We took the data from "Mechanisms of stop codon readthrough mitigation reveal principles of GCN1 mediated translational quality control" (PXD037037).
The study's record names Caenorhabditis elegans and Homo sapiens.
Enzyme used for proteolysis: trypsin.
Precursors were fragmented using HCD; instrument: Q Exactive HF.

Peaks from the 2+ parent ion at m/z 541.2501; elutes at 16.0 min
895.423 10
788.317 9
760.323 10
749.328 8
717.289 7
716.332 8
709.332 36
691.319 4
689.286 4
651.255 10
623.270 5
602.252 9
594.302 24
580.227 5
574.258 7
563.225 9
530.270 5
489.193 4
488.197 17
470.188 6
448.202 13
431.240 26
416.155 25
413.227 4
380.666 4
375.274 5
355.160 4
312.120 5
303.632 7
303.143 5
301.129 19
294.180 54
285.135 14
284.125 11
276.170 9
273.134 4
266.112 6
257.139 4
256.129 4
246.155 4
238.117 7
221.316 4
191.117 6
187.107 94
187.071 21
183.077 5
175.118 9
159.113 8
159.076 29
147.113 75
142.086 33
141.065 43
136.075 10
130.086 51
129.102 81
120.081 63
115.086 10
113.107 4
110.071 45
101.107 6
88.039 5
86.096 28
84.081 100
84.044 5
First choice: ADK(cm)DYHFK, likely, 75%; alternatively something unlisted, long shot, 25%
Observed mass: 1080.486 Da
Assigned peaks: 84.08 is imm(K-NH3), 88.04 is imm(D), 101.11 is imm(K), 110.07 is imm(H), 120.08 is imm(F), 129.10 is y1-H2O, 130.09 is y1-NH3, 136.08 is imm(Y), 147.11 is y1, 159.08 is a2, 187.07 is b2, 257.14 is internal HF-CO, 273.13 is internal YH-CO, 276.17 is y2-H2O, 285.14 is internal HF, 294.18 is y2, 301.13 is internal YH, 355.16 is b3-H2O, 413.23 is y3-H2O, 416.16 is internal DYH, 431.24 is y3, 470.19 is b4-H2O, 488.20 is b4, 563.23 is internal DYHF, 580.23 is internal DK(cm)DY, 594.30 is y4, 602.25 is internal K(cm)DYH, 623.27 is a5, 651.26 is b5, 691.32 is y5-H2O, 709.33 is y5, 760.32 is a6, 788.32 is b6, 895.42 is y6